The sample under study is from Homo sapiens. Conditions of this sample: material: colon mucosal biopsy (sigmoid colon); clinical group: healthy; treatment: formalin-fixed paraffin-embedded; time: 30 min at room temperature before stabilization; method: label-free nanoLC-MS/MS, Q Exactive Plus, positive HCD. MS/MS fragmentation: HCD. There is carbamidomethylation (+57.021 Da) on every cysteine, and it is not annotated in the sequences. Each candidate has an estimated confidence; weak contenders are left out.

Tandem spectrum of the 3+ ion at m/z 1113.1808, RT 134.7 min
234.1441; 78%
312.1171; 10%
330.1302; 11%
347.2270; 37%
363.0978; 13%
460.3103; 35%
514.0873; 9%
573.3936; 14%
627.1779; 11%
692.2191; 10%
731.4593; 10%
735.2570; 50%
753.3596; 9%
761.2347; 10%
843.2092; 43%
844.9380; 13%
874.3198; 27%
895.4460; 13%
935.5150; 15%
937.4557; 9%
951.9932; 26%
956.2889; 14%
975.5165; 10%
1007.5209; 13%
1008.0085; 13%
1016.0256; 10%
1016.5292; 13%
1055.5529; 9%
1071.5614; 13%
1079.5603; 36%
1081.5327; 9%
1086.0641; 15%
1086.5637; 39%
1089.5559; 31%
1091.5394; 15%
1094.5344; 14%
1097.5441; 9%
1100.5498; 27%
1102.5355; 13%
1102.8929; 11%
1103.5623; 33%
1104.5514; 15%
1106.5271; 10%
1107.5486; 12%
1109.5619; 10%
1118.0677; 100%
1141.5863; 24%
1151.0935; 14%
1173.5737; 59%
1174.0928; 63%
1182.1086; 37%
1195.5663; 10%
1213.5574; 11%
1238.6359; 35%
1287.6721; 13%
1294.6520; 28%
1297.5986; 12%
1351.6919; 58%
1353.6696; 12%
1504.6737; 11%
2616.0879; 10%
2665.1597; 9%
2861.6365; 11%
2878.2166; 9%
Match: CEHCDCLQGFQLTHSLGGGTGSGM(ox)GTLLISK, probability 90%
PTMs: oxidation on M24
Molecular formula: C137H221N41O48S4
Calculated mass: 3336.4996 Da
Error: +6.3 ppm
Cleavages seen: 17 of 30
From protein: Tubulin beta-6 chain (TUBB6, Q9BUF5)
Organism: Homo sapiens
Precursor neutral mass: 3336.521 Da
Order taken from the database: C1-C6, H14-L16, G18-T20, G21-S22, G23-M24, G25-T26, S30-K31
Peaks accounted for: 234.1441 y2 | 347.2270 y3 | 460.3103 y4 | 573.3936 y5 | 731.4593 y7 | 935.5150 y9 | 1079.5603 y11 | 1294.6520 y14 | 1351.6919 y15 | 844.9380 y18 2+ | 895.4460 y19 2+ | 951.9932 y20 2+ | 1016.0256 y21 2+ | 1089.5559 y22 2+ | 1118.0677 y23 2+ | 1182.1086 y24 2+ | 1238.6359 y25 2+ | 2878.2166 b27 | 1007.5209 y21-NH3 2+ | 1086.0641 y23-CH4SO 2+ | 1109.5619 y23-NH3 2+ | 1173.5737 y24-NH3 2+ | 1016.5292 y21 2+ iso1 | 1086.5637 y23-CH4SO 2+ iso1